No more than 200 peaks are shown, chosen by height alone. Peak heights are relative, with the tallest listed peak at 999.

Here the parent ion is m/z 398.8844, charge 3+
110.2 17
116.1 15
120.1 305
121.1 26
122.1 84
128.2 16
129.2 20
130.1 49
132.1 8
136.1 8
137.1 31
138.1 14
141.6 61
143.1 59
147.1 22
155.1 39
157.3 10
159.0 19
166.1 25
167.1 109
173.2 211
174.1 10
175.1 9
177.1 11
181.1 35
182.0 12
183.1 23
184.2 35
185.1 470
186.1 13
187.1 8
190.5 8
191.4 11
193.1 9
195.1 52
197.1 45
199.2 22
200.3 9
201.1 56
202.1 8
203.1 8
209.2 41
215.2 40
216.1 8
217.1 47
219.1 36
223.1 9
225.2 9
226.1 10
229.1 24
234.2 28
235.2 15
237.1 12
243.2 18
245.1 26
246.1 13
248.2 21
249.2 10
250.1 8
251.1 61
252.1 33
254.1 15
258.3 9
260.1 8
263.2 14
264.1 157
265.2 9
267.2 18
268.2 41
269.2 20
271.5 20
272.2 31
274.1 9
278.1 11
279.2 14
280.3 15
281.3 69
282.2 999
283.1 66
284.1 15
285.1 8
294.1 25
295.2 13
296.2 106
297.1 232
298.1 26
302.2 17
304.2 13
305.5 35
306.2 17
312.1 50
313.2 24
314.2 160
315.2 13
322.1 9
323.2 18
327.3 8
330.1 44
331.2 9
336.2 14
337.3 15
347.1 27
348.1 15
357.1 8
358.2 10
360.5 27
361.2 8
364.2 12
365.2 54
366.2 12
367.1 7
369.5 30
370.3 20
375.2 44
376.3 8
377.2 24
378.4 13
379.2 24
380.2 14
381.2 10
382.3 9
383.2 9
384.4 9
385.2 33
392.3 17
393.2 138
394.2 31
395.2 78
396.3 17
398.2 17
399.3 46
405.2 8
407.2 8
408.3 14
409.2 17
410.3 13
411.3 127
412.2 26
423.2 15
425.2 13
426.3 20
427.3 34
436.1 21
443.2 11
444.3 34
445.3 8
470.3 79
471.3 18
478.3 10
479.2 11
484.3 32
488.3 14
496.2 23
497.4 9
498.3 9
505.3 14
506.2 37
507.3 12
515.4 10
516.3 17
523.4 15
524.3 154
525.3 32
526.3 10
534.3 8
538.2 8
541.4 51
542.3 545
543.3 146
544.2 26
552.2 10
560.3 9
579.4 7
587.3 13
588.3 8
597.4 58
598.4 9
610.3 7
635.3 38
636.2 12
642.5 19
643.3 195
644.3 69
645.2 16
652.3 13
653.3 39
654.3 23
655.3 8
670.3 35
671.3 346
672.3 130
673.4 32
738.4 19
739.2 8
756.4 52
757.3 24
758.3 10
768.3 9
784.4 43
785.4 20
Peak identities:
185.1,y1
282.2,y2
411.3,y3
314.2,b2
427.3,b3
542.3,b4
671.3,b5
784.4,b6
167.1,y1-H2O
264.1,y2-H2O
296.2,b2-H2O
297.1,b2-NH3
643.3,a5
524.3,y4 or y8^2+
120.1,Imm-F
412.2,y3 isotope
543.3,b4 isotope
672.3,b5 isotope
785.4,b6 isotope
Interpretation: FR(+10.01)IDELEPR(+10.01)
Estimated confidence: almost certain
Modifications: a heavy SILAC label on R2 and a heavy SILAC label on R9
Elemental formula: C40[13C]12H83N7[15N]8O16
Mass error: +0.5 ppm
Share of listed intensity explained: 50%
Protein match: Neutral alpha-glucosidase AB (GANAB, Q14697)
Neutral mass: 1193.631 Da

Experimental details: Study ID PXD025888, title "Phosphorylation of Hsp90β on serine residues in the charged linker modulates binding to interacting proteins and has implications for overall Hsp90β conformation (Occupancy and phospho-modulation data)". The material is from Homo sapiens. Data acquired on Orbitrap Fusion. Expect fragment mass errors of up to 0.5 m/z.